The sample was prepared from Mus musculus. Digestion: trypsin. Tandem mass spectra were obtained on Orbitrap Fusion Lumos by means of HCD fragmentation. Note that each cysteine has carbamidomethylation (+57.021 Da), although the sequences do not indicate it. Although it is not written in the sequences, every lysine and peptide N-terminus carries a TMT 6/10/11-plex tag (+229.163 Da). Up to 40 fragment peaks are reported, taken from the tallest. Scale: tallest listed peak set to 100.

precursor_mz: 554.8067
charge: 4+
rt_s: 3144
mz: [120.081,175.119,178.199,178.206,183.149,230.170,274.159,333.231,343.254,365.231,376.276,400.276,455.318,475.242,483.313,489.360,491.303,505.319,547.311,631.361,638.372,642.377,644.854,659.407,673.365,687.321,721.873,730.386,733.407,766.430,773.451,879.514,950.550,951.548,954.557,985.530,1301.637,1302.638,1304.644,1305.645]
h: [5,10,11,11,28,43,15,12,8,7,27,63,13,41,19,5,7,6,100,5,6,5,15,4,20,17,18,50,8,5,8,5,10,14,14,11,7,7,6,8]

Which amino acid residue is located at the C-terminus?
Arginine, symbol R.

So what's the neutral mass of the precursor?
With 1.00728 as the proton mass, (m/z − 1.00728) × 4 = 2215.198 Da.

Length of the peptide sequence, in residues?
A total of 15 residues.

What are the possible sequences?
LGM(ox)PINGPFKPDHYR
P(correct): 0.99

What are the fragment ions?
120.081 F immonium; 175.119 y1; 230.170 intact tag; 343.254 b1; 400.276 b2; 455.318 internal-KP; 475.242 y3; 483.313 b3-CH4SO; 547.311 b3; 644.854 y8^2+; 659.407 internal-GPFK; 673.365 y9^2+; 687.321 y5; 721.873 y10-NH3^2+; 730.386 y10^2+

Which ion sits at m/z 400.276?
The annotation at m/z 400.276 is b2, which stands for the first 2 residues (LG), charge 1+.

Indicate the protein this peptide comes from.
Adenosylhomocysteinase (Ahcy, P50247), residues 417 to 431 (shared; other genes: 2).

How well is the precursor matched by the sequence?
Expected m/z 554.8067; deviation 0.0 ppm.